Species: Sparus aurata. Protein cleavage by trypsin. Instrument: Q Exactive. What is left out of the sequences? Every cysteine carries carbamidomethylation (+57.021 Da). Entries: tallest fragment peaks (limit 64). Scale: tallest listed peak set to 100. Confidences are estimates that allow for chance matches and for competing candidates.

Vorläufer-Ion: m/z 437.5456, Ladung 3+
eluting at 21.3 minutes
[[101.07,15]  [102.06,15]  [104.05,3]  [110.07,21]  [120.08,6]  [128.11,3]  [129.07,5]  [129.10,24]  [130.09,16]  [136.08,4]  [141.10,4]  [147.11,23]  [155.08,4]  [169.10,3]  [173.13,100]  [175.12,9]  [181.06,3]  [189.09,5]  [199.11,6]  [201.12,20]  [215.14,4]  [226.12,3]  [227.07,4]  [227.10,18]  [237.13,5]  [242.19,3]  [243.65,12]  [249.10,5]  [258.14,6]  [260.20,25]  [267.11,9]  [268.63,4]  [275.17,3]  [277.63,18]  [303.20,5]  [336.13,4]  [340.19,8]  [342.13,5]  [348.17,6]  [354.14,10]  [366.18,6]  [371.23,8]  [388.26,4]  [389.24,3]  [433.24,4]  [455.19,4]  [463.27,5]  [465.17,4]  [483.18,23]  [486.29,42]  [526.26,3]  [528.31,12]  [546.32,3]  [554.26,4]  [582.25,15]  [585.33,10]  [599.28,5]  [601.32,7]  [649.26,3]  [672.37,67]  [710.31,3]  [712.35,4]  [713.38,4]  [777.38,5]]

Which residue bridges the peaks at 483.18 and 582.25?
Gap of 99.07 observed, consistent with residue mass 99.07 for valine (V).

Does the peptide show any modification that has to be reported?
No modifications to list.

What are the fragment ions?
  101.07 imm(Q)
  102.06 imm(E)
  110.07 imm(H)
  129.10 y1-H2O
  130.09 y1-NH3
  147.11 y1
  189.09 a2
  242.19 y2-H2O
  243.65 y4^2+
  260.20 y2
  336.13 b3-H2O
  340.19 int. PEL
  342.13 int. DPE
  348.17 int. HEV-H2O
  354.14 b3
  366.18 int. HEV
  371.23 y3-H2O
  389.24 y3
  455.19 a4
  465.17 b4-H2O
  483.18 b4
  486.29 y4
  582.25 b5
  601.32 y5
  710.31 b6
  712.35 y6-NH3

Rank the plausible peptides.
SEHEVQDPELK (confidence 0.99)